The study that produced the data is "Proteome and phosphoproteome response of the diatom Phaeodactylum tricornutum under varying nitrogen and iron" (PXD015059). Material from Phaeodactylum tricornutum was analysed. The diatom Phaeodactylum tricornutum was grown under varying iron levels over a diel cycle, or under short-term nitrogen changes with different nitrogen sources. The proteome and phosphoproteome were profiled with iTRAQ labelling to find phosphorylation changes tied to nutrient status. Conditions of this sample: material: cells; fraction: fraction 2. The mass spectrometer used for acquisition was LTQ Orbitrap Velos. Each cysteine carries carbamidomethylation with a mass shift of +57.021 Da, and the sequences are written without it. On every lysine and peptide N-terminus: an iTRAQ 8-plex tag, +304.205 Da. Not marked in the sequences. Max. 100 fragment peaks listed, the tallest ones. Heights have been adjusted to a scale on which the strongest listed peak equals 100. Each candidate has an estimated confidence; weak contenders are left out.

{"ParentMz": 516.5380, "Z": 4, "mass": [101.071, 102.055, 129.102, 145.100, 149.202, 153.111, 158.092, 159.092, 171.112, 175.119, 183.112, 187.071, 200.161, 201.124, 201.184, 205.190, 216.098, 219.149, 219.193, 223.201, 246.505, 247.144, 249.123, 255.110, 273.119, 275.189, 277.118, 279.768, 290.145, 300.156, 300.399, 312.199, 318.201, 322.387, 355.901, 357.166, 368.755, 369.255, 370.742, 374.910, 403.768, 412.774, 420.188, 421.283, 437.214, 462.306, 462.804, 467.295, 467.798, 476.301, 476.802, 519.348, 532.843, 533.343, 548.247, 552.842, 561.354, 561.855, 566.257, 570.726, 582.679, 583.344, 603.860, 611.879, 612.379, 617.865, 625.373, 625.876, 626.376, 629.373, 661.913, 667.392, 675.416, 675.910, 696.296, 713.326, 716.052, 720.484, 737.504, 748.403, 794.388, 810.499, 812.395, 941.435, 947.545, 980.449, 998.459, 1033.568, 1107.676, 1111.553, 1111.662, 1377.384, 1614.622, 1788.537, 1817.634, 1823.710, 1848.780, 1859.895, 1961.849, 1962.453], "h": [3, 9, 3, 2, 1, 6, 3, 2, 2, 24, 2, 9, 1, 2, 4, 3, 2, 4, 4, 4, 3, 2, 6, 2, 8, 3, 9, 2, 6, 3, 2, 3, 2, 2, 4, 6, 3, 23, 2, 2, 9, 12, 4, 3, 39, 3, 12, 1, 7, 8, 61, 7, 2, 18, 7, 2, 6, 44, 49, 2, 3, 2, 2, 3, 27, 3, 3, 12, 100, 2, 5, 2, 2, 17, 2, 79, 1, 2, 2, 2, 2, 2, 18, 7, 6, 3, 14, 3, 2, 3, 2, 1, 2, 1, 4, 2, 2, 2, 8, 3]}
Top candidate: KSQLGEVFEFDR
Assignment confidence: 0.99
Other possibilities: none
Matched intensity: 75%
Order not fixed by the main ion series: none
Assigned peaks: 175.119 is y1, 290.145 is y2, 437.214 is y3, 566.257 is y4, 713.326 is y5, 357.166 is y5++, 812.395 is y6, 941.435 is y7, 998.459 is y8, 1111.553 is y9, 737.504 is b1, 369.255 is b1++, 412.774 is b2++, 476.802 is b3++, 533.343 is b4++, 561.855 is b5++, 626.376 is b6++, 675.910 is b7++, 158.092 is y1-NH3, 273.119 is y2-NH3, 420.188 is y3-NH3, 548.247 is y4-H2O, 696.296 is y5-NH3, 794.388 is y6-H2O, 980.449 is y8-H2O, 403.768 is b2-H2O++, 467.798 is b3-H2O++, 552.842 is b5-H2O++, 617.865 is b6-NH3++, 667.392 is b7-NH3++, 171.112 is LG internal, 187.071 is GE internal, 216.098 is SQ internal, 219.149 is VF-CO internal, 247.144 is VF internal, 249.123 is FE-CO internal, 277.118 is FE internal, 300.156 is LGE internal, 101.071 is Q immonium, 102.055 is E immonium